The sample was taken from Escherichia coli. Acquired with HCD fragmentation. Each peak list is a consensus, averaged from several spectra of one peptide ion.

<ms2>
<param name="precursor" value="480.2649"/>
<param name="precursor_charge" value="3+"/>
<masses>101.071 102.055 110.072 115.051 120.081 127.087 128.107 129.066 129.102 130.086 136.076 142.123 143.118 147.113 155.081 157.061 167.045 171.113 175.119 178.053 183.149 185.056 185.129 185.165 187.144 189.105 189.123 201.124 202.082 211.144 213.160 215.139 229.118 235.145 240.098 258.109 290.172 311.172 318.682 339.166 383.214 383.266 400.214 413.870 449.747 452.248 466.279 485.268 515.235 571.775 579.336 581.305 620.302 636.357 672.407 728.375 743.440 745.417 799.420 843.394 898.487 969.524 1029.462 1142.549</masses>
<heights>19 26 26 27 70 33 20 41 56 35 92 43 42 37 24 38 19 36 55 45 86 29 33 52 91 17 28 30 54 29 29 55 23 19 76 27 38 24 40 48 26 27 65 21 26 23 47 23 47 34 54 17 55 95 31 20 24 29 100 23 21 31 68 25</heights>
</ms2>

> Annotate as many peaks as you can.
y1 +R = 175.119; y3 +HA = 383.214; y5 +PV = 579.336; y5++ = 290.172; y6 +G = 636.357; y6++ = 318.682; y7 +Y = 799.420; y7++ = 400.214; y8 +V = 898.487; y8++ = 449.747; y9 +A = 969.524; y9++ = 485.268; b2 +EQ = 258.109; b2-H2O = 240.098; b3-H2O = 339.166; b4-H2O = 452.248; a1 = 102.055; internal-VIAV = 383.266; imm(Q) = 101.071; imm(H) = 110.072; imm(Y) = 136.076

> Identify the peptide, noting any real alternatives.
EQVIAVYGPVHAR (0.99)

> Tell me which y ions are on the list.
y1, y3, y5, y6, y7, y8 and y9.

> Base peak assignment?
m/z 799.420 is assigned as y7, that is, the last 7 residues (YGPVHAR), charge 1+.

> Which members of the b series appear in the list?
b2.

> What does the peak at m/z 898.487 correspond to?
m/z 898.487 is due to y8, that is, the last 8 residues (VYGPVHAR), charge 1+.